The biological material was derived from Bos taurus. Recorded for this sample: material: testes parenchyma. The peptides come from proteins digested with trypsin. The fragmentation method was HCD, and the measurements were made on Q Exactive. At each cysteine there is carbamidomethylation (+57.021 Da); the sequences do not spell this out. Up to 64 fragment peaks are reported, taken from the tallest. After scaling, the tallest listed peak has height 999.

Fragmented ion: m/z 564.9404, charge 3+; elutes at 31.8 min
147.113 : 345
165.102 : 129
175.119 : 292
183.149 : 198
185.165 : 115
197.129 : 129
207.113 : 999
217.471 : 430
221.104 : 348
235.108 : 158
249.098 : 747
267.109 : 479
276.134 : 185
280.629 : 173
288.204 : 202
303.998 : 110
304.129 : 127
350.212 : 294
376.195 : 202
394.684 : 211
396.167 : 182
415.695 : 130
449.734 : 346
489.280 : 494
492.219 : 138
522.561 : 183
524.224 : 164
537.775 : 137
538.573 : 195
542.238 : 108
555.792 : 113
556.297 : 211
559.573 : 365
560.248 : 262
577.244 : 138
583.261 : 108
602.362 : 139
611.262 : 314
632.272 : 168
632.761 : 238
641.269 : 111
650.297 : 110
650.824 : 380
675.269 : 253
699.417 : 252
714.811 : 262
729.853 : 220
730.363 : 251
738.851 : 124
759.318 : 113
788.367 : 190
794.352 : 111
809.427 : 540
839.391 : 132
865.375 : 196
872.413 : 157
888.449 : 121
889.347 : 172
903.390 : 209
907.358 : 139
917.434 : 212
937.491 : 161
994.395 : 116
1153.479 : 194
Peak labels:
207.113  a2
809.427  y7
650.824  y11 2+
175.119  y1
729.853  y13 2+
937.491  y8
235.108  b2
492.219  int(PEHQ)
537.775  y9 2+
304.129  b3-H2O
Leading candidate: SFSAPEHQPSALEHR
Confidence: fairly high, 85%
Other contenders: n/a
Molecular formula: C73H109N23O24
Mass error: -1.3 ppm
Share of listed intensity explained: 21%
Protein match: Catalase (CAT, P00432)
Position in protein: 408-422
Organism: Bos taurus
Observed mass: 1691.799 Da